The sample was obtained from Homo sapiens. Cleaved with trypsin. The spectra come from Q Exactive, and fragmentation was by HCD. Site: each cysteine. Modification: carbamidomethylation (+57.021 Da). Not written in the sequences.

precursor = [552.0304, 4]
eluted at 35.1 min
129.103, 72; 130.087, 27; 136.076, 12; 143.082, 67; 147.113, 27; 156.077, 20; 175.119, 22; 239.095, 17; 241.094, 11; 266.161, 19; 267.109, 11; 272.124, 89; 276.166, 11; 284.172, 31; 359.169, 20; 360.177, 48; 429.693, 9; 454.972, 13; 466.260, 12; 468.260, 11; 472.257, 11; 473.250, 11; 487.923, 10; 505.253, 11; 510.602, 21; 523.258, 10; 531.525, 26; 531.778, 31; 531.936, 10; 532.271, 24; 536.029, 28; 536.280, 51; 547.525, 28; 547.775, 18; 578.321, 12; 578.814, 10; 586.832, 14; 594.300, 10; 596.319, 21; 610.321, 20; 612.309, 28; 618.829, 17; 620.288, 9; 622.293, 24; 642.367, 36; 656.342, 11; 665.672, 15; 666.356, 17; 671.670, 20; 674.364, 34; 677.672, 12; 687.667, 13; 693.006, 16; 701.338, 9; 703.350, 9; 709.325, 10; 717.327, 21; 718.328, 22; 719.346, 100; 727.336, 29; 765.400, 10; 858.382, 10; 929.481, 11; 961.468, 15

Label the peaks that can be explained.
129.10 [y1-H2O], 130.09 [y1-NH3], 147.11 [y1], 266.16 [y2-H2O], 284.17 [y2], 359.17 [b3], 429.69 [y7++], 472.26 [b4], 505.25 [b8++], 523.26 [y4-H2O], 531.94 [b13+++], 536.03 [precursor-CH4SO++++], 536.28 [precursor-CH4SO++++ iso1], 547.53 [precursor-H2O++++], 547.78 [precursor-NH3++++], 594.30 [y5-H2O], 610.32 [b10++], 612.31 [y5], 656.34 [int. PIKMDA], 674.36 [b11++], 709.33 [y6-H2O], 727.34 [y6], 858.38 [y7], 961.47 [b16++]

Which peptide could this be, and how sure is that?
1) SDRLM[Oxidation]SFRPIKMDAQEHK - very high, 99%

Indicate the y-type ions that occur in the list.
y1, y2, y5, y6 and y7.